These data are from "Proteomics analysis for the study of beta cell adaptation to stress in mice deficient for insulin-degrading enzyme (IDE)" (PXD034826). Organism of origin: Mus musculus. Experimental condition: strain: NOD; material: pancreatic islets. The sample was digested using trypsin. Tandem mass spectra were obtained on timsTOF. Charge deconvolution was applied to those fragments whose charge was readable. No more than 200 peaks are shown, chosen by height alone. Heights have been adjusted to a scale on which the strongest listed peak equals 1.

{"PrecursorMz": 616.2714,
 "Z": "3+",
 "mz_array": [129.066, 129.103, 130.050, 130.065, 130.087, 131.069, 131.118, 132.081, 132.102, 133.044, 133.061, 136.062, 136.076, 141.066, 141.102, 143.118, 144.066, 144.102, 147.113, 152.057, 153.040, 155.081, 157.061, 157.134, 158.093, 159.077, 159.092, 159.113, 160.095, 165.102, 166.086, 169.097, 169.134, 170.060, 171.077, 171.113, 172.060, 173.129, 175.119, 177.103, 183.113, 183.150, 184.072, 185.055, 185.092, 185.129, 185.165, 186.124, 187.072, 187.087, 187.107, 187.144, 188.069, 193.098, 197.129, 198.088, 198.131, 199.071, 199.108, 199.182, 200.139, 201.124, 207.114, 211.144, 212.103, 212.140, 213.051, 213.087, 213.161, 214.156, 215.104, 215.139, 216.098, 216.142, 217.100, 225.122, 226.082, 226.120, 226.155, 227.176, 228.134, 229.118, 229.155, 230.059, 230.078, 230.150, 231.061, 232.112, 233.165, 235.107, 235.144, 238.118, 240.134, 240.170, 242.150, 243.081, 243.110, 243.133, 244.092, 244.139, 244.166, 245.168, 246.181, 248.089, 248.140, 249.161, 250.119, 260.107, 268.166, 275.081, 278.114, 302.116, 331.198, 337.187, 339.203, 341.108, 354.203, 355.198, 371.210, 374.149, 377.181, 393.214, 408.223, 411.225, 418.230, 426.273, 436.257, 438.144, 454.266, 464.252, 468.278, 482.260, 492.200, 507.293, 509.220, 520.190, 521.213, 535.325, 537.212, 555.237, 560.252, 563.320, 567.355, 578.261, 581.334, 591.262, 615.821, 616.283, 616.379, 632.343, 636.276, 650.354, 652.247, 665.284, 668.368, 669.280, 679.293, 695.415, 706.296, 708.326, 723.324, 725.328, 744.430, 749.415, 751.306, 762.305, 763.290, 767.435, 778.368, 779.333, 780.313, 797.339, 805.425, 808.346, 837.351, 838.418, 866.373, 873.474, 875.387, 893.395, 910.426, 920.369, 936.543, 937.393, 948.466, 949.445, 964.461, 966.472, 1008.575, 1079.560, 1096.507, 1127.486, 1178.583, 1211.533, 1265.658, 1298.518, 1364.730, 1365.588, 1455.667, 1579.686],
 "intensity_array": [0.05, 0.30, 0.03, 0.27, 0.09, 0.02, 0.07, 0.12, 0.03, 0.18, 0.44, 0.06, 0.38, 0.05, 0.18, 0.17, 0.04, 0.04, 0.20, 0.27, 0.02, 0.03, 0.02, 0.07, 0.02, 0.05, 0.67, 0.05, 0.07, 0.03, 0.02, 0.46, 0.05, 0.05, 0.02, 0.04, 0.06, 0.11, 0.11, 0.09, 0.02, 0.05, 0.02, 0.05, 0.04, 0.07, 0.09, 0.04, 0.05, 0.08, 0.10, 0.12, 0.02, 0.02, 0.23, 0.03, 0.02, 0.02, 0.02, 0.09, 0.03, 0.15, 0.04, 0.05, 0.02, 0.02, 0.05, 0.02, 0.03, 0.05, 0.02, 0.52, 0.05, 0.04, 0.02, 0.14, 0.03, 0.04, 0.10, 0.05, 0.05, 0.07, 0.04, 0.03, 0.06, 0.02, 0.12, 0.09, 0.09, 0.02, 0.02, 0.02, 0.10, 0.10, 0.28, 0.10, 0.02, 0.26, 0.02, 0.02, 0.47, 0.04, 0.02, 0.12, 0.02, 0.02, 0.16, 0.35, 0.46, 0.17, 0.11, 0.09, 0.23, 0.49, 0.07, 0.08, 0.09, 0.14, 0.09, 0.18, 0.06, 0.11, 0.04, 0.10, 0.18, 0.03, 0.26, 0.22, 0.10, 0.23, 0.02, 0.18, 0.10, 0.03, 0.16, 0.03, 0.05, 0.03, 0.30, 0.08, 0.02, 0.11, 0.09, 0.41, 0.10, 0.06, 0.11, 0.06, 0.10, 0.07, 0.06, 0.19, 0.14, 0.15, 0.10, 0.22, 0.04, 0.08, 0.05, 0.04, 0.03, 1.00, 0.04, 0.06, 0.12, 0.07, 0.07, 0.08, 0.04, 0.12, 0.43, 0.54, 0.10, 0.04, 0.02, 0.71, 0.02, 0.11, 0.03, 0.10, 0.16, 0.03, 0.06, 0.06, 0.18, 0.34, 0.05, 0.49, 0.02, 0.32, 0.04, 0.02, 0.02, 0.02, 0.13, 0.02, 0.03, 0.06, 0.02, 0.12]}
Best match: VC[Carbamidomethyl]NYVDWIQNTIADN + a sodium ion in place of a proton (+21.982 Da) (site open)
Assignment confidence: highly likely
Protein's organism: Mus musculus
Neutral mass: 1845.792 Da
Peak labels:
mz,ion
133.061,y1+
341.108,y3+
555.237,y5+
669.280,y6+
797.339,y7+
910.426,y8+
1096.507,y9+
1211.533,y10+
260.107,b2+
374.149,b3+
537.212,b4+
636.276,b5+
751.306,b6+
937.393,b7+
652.247,y6-NH3+
779.333,y7-H2O+
780.313,y7-NH3+
893.395,y8-NH3+
1455.667,y12-H2O+
520.190,b4-NH3+
920.369,b7-NH3+
232.112,a2+
509.220,a4+
377.181,int NYV
438.144,int C[Carbamidomethyl]NY
133.044,immonium C(cam)
136.076,immonium Y
159.092,immonium W
160.095,immonium W iso1